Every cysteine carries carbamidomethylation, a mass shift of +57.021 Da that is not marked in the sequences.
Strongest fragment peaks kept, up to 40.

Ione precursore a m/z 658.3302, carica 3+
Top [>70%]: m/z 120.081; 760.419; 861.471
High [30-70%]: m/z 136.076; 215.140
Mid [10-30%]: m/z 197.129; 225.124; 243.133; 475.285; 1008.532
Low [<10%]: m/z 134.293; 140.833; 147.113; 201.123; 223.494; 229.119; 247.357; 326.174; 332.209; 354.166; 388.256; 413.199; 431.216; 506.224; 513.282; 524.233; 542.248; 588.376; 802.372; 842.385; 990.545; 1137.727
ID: ELESTLEYFTGDLSQIK [confident]
Mods: none
Precursor mass error: +0.5 ppm
Cleavages seen: 9 of 16
Protein match: DNA oxidative demethylase ALKBH2 (LOC113504394, A0A7E5WNW9)
Protein's organism: Trichoplusia ni
Measured neutral mass: 1971.969 Da
Order taken from the database: E1-L2, E3-E7, G11-D12, Q15-I16
Assignments: y_1+ = 147.113; y_3+ = 388.256; y_4+ = 475.285; y_5+ = 588.376; y_7+ = 760.419; y_8+ = 861.471; y_9+ = 1008.532; b_2+ = 243.133; b_7+ = 802.372; y_9-H2O+ = 990.545; b_2-H2O+ = 225.124; b_3-H2O+ = 354.166; b_5-H2O+ = 542.248; a_2+ = 215.140; internal LS = 201.123; internal DL = 229.119; internal LEST = 431.216; immonium F = 120.081; immonium Y = 136.076

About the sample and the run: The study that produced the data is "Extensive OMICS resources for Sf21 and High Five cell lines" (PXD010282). Species in the dataset: Spodoptera frugiperda and Trichoplusia ni. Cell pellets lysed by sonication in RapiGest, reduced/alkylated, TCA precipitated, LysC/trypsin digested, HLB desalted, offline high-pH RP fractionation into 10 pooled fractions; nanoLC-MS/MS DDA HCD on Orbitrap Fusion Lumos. The sample: strain: High Five; material: cells; extract: tryptic peptides, high pH reversed-phase prefractionated; method: MaxQuant Andromeda peak list, HCD FTMS. Cleaved with trypsin. Peaks come from MaxQuant's processed lists, in which most multiply charged fragments are given as 1+.